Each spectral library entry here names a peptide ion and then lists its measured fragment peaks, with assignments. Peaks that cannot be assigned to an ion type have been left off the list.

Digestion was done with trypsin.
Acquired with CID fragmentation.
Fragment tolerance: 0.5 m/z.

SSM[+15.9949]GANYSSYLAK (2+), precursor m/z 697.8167
564.18 999 b6; 610.79 243 y11²⁺; 688.57 128 p-H2O²⁺; 1073.37 94 y10; 831.16 73 y7; 945.40 73 y8;
668.21 69 y6; 1248.58 32 b12; 1074.32 30 y10 M+1; 727.25 29 b7; 432.12 26 b5-H2O
How sure: firm, 99%